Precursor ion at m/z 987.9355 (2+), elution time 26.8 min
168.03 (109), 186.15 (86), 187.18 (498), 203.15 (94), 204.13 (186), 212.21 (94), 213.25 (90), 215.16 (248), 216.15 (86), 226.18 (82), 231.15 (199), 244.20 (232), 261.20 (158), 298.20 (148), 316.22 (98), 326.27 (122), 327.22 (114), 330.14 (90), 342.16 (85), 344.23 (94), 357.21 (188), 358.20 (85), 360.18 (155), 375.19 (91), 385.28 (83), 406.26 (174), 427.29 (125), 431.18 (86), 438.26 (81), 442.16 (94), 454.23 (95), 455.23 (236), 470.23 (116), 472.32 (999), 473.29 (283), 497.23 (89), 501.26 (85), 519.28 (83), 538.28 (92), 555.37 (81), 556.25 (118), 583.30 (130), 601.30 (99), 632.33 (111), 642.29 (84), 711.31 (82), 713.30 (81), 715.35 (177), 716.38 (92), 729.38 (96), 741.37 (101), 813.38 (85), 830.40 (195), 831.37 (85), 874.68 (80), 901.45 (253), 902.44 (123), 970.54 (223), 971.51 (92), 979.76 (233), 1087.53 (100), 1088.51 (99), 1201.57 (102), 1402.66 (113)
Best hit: TLTEEAENWADNEPNNK
Assignment confidence: very strong
Mods: none; Theoretical neutral mass: 1973.8603 Da; Precursor error: -1.9 ppm; Intensity explained: 54%; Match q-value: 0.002; Protein: P-selectin (Selp, Q01102); Protein positions: 109-125; Organism: Mus musculus; Neutral mass: 1973.856 Da; Residues the ladder does not order: T1-L2, E4-E7, N16-K17
Annotated peaks:
168.03 109 unassigned
186.15 86 unassigned
187.18 498 a2
203.15 94 unassigned
204.13 186 unassigned
212.21 94 unassigned
213.25 90 unassigned
215.16 248 b2
216.15 86 unassigned
226.18 82 unassigned
231.15 199 unassigned
244.20 232 y2-NH3
261.20 158 y2
298.20 148 b3-H2O
316.22 98 b3
326.27 122 unassigned
327.22 114 unassigned
330.14 90 unassigned
342.16 85 unassigned
344.23 94 unassigned
357.21 188 y3-H2O
358.20 85 unassigned
360.18 155 unassigned
375.19 91 y3
385.28 83 unassigned
406.26 174 unassigned
427.29 125 b4-H2O
431.18 86 unassigned
438.26 81 unassigned
442.16 94 unassigned
454.23 95 y4-H2O
455.23 236 y4-NH3
470.23 116 unassigned
472.32 999 y4
473.29 283 y4 13C
497.23 89 unassigned
501.26 85 unassigned
519.28 83 unassigned
538.28 92 unassigned
555.37 81 unassigned
556.25 118 b5-H2O
583.30 130 y5-H2O
601.30 99 y5
632.33 111 unassigned
642.29 84 unassigned
711.31 82 unassigned
713.30 81 unassigned
715.35 177 y6
716.38 92 y6 13C
729.38 96 unassigned
741.37 101 unassigned
813.38 85 y7-NH3
830.40 195 y7
831.37 85 y7 13C
874.68 80 unassigned
901.45 253 y8
902.44 123 y8 13C
970.54 223 unassigned
971.51 92 unassigned
979.76 233 unassigned
1087.53 100 y9
1088.51 99 unassigned
1201.57 102 y10
1402.66 113 unassigned

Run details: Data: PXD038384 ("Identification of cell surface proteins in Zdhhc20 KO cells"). In terms of species, the sample is from Mus musculus. Sample conditions: material: pancreatic cancer cells; genotype: wild type (parental); extract: cell surface biotinylation enrichment. Peptides were produced with trypsin as the protease. Fragment spectra were generated by HCD and measured on Orbitrap Fusion Lumos. Fragment m/z values are accurate only to about 0.5.